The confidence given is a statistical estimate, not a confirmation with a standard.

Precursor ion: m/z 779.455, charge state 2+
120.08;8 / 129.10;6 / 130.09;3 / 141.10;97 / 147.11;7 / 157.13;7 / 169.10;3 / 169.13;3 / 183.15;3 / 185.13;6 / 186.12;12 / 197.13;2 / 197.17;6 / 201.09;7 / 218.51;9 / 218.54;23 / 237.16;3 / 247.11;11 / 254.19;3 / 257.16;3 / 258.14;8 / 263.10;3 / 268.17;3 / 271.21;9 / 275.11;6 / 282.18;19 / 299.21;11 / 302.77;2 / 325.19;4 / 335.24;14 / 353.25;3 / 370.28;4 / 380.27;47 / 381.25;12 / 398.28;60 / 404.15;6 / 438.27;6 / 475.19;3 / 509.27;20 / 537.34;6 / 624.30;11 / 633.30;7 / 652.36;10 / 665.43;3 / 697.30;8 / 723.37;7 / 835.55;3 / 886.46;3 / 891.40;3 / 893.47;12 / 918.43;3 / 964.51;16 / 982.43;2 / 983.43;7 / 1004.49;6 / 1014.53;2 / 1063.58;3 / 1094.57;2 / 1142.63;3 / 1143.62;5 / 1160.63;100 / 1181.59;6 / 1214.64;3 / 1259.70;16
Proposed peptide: K[Carbamidomethyl]LVPVAGLVDSFQK
Conf.: likely, 70%
Next best: [Carbamidomethyl]-KLVPVAGLVDSFQK [unlikely, 20%]
Too few site-determining ions to place the modification firmly.
Protein match: ATP synthase subunit d, mitochondrial (ATPsynD, Q24251) | Location: 59-72 | Precursor neutral mass: 1556.895 Da
Peak assignments for the leading candidate: 120.08 [imm F], 129.10 [y(1)-18], 130.09 [y(1)-17], 147.11 [y(1)], 169.13 [internal VP-28], 197.13 [internal VP], 257.16 [y(2)-18], 258.14 [y(2)-17], 268.17 [internal PVA], 271.21 [a(2)], 282.18 [b(2)-17], 299.21 [b(2)], 325.19 [internal PVAG], 370.28 [a(3)], 380.27 [b(3)-18], 381.25 [b(3)-17], 398.28 [b(3)], 438.27 [internal PVAGL], 509.27 [y(4)], 537.34 [internal PVAGLV], 624.30 [y(5)], 665.43 [b(6)], 723.37 [y(6)], 835.55 [b(8)], 893.47 [y(8)], 964.51 [y(9)], 1063.58 [y(10)], 1142.63 [y(11)-18], 1143.62 [y(11)-17], 1160.63 [y(11)], 1259.70 [y(12)]

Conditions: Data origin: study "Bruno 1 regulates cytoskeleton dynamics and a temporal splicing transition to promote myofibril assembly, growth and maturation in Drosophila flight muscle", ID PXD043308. The sample analysed here came from Drosophila melanogaster. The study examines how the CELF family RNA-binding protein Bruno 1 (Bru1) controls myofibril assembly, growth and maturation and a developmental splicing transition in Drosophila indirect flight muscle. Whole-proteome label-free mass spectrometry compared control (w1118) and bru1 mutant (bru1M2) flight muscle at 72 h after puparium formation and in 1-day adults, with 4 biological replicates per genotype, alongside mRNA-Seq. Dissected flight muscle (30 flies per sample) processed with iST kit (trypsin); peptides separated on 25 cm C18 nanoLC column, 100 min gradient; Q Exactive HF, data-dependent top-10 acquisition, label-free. Experimental condition: material: flight muscle. The proteins had been digested by trypsin. Data were collected with HCD fragmentation on Q Exactive HF.